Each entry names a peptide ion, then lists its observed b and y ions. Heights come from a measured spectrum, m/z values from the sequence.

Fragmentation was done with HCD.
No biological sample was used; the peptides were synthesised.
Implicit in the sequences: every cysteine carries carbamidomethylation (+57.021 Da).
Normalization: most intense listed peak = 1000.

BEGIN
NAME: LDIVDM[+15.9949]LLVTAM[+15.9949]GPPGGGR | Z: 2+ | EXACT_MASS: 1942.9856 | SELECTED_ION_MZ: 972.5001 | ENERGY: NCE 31
{1503.729, 100} [y15] {1388.703, 60} [y14] {1241.667, 140} [y13] {1128.583, 450} [y12] {1028.570, 50} [b9]
{1015.499, 690} [y11] {929.501, 130} [b8] {916.431, 1000} [y10] {816.417, 380} [b7] {815.383, 310} [y9]
{744.346, 250} [y8] {703.333, 270} [b6] {621.337, 20} [y13^2] {597.310, 490} [y7] {556.298, 70} [b5]
{540.289, 360} [y6] {443.236, 120} [y5] {441.271, 70} [b4] {346.183, 40} [y4] {342.202, 320} [b3]
{289.162, 40} [y3] {232.140, 40} [y2] {229.118, 120} [b2] {175.119, 40} [y1]
END

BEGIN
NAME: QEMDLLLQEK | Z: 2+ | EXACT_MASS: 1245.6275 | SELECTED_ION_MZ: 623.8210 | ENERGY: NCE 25
{1118.576, 94} [y9] {989.534, 656} [y8] {858.493, 562} [y7] {843.428, 31} [b7] {743.466, 500} [y6]
{730.344, 31} [b6] {630.382, 938} [y5] {617.260, 31} [b5] {517.298, 1000} [y4] {504.176, 31} [b4]
{495.270, 125} [y8^2] {404.214, 438} [y3] {389.149, 62} [b3] {276.155, 250} [y2] {258.108, 375} [b2]
{147.113, 125} [y1]
END

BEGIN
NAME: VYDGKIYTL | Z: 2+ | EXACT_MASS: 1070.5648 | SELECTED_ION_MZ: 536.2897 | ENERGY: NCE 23
{972.504, 260} [y8] {940.477, 100} [b8] {839.430, 100} [b7] {809.440, 1000} [y7] {694.413, 140} [y6]
{676.366, 30} [b6] {637.392, 10} [y5] {563.282, 10} [b5] {486.755, 80} [y8^2] {470.742, 50} [b8^2]
{396.213, 20} [y3] {378.166, 70} [b3] {263.139, 360} [b2] {233.150, 110} [y2] {132.102, 90} [y1]
END